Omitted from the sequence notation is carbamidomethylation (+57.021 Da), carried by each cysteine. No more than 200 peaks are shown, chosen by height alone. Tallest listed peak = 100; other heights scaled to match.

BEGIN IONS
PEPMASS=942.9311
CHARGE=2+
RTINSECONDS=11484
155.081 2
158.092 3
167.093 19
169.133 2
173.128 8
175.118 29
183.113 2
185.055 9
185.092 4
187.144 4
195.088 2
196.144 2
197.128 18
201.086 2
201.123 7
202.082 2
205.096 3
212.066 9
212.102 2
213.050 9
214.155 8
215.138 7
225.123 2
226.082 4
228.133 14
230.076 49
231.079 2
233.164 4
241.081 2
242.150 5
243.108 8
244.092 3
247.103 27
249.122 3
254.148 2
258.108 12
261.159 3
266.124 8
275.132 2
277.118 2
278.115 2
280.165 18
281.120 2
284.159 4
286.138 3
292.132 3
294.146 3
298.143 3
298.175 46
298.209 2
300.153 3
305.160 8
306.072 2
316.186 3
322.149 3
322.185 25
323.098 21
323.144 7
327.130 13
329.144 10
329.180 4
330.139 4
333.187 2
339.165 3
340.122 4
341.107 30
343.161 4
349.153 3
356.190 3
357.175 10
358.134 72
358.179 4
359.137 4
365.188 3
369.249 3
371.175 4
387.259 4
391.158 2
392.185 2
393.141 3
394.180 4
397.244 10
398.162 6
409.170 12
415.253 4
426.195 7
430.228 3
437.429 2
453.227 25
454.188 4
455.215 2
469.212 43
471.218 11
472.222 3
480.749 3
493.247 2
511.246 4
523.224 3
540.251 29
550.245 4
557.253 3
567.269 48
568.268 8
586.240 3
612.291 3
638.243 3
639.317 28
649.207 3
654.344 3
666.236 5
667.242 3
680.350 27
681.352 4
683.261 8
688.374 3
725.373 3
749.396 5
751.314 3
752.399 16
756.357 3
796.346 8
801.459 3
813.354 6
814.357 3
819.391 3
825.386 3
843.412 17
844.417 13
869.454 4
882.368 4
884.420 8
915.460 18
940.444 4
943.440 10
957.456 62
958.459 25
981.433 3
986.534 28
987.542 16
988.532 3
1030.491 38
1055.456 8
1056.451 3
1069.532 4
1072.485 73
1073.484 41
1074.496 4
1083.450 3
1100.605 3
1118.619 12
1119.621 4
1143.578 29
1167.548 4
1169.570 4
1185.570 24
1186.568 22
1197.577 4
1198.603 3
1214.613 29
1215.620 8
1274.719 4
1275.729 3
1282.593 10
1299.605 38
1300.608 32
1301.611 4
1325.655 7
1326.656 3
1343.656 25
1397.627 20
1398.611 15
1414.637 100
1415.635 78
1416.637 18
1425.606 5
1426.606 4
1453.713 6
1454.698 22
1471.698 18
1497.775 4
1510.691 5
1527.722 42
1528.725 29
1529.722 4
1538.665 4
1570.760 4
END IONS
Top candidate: DNQIDNLDNYLNMFR
P(correct): 99%
Monoisotopic mass: 1883.8472 Da
Mass error: +0.2 ppm
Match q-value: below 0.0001
Organism: Pseudomonas aeruginosa
Neutral mass: 1883.848 Da
Order taken from the database: D1-N2
Peak annotations:
mz,ion
175.118,y1
322.185,y2
453.227,y3
567.269,y4
680.350,y5
843.412,y6
957.456,y7
1072.485,y8
1185.570,y9
1299.605,y10
1414.637,y11
1527.722,y12
230.076,b2
358.134,b3
471.218,b4
586.240,b5
158.092,y1-NH3
305.160,y2-NH3
550.245,y4-NH3
1055.456,y8-NH3
1167.548,y9-H2O
1282.593,y10-NH3
1510.691,y12-NH3
819.391,y13-H2O^2
212.066,b2-H2O
213.050,b2-NH3
340.122,b3-H2O
341.107,b3-NH3
454.188,b4-NH3
683.261,b6-NH3
796.346,b7-NH3
202.082,a2
330.139,a3
214.155,int. QI-CO
228.133,int. NL
242.150,int. QI
243.108,int. NQ
278.115,int. NY
343.161,int. IDN
356.190,int. NQI
357.175,int. QID
393.141,int. DNY
231.079,b2 M+1
358.179,int. QID M+1
359.137,b3 M+1
472.222,b4 M+1
568.268,y4 M+1
681.352,y5 M+1
844.417,y6 M+1
958.459,y7 M+1
1056.451,y8-NH3 M+1
1073.484,y8 M+1
1074.496,y8 M+2
1186.568,y9 M+1
1300.608,y10 M+1
1301.611,y10 M+2
1415.635,y11 M+1
1416.637,y11 M+2
1528.725,y12 M+1
1529.722,y12 M+2
Probable second peptide in the scan: GFTPLCPDELPVPGGDAIGGALNQLASR/3 at m/z 941.47, with b2 205.096, y3 333.187, y6 688.374, y7 801.459, y10 986.534

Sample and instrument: Sample source (organism): Pseudomonas aeruginosa PAO1. The sample: material: cells; medium: M9 minimal medium; time: 16 h (mid-log phase). Proteolysis was carried out with trypsin. MS/MS acquired on Q Exactive.